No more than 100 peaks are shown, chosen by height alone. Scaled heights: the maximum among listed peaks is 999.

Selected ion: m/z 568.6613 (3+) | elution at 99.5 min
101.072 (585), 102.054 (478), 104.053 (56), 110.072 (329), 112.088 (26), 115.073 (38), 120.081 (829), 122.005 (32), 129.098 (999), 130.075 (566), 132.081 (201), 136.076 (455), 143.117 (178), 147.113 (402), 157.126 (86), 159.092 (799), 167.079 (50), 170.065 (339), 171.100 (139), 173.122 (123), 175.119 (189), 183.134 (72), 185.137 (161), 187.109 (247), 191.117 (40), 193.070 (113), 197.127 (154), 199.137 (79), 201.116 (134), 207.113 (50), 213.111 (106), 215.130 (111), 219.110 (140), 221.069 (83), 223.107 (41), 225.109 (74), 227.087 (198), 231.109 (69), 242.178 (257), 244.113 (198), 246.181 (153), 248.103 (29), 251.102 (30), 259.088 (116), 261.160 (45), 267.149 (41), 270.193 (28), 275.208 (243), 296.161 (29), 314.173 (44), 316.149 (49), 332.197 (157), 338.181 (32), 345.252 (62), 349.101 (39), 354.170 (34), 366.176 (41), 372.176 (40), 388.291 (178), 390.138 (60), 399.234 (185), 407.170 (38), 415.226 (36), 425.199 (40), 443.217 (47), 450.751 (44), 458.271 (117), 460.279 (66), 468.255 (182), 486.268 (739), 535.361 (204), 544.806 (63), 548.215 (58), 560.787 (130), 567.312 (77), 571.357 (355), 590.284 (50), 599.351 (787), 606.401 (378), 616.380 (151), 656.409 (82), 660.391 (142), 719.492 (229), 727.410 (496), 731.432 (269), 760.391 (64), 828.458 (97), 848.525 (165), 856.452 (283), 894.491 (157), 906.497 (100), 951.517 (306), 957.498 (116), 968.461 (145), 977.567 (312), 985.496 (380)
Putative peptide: RIESLQEEIAFLKK [near certain]
Modified residues: none; Chemical formula: C77H130N20O23; Precursor error: +0.2 ppm; Intensity explained: 46%; Backbone bonds with an ion: 12 of 13; Order taken from the database: R1-I2
Peak annotations:
- 101.072: Q immonium
- 102.054: E immonium
- 112.088: R-NH3 immonium
- 120.081: F immonium
- 147.113: y(1)
- 191.117: b(3)-H2O^2
- 270.193: b(2)
- 275.208: y(2)
- 296.161: int(EIA-H2O)
- 314.173: int(EIA)
- 332.197: int(IAF)
- 372.176: int(EEI)
- 388.291: y(3)
- 399.234: b(3)
- 443.217: int(EEIA)
- 458.271: a(4)
- 468.255: b(4)-H2O
- 486.268: b(4)
- 535.361: y(4)
- 544.806: y(9)-NH3^2
- 571.357: a(5)
- 599.351: b(5)
- 606.401: y(5)
- 727.410: b(6)
- 828.458: a(7)
- 848.525: y(7)
- 856.452: b(7)
- 957.498: a(8)
- 968.461: b(8)-NH3
- 977.567: y(8)
- 985.496: b(8)

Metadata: Origin (species): Gallus gallus. Conditions of this sample: strain: specific-pathogen-free White Leghorn; material: spleen; time: 4 days post-infection. The protease here was trypsin. Instrument = Q Exactive.